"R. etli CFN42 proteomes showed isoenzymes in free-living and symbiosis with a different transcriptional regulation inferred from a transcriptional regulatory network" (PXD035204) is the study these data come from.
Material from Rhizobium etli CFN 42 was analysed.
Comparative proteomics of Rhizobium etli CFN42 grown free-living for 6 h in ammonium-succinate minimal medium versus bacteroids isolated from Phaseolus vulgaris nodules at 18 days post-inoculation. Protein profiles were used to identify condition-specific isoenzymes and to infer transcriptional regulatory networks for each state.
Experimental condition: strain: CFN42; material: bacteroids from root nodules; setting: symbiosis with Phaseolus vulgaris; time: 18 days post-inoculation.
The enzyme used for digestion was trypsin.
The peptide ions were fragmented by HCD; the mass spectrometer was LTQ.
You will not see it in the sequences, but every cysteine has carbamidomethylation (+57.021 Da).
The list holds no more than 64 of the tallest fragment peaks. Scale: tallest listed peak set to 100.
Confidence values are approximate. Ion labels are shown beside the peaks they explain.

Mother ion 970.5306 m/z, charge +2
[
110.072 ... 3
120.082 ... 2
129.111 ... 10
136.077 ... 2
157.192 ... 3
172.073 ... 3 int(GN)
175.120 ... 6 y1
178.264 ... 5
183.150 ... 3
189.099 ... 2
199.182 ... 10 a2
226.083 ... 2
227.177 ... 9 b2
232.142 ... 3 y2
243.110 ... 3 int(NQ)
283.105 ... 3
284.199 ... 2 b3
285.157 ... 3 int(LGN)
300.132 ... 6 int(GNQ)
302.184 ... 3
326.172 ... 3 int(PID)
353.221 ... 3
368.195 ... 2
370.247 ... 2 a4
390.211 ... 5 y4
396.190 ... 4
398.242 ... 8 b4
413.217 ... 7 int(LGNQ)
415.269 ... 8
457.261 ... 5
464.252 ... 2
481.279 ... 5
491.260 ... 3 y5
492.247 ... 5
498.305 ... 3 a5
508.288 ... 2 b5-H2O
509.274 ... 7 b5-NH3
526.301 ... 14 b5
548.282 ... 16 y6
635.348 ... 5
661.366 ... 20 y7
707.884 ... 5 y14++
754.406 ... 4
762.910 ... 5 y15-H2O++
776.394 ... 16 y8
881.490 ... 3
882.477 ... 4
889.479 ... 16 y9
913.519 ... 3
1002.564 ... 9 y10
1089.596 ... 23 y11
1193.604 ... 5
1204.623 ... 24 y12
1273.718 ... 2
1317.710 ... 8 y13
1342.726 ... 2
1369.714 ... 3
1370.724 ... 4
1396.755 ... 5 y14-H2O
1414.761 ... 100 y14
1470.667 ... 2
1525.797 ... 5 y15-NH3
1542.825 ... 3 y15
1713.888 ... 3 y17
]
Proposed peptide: LLGNQPIDSLLDLGTGTGR
Posterior probability: 0.99
Alternative assignments: none in contention
Calculated monoisotopic mass: 1939.0375 Da
Cleavages seen: 16 of 18
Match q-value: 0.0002
Organism: Rhizobium etli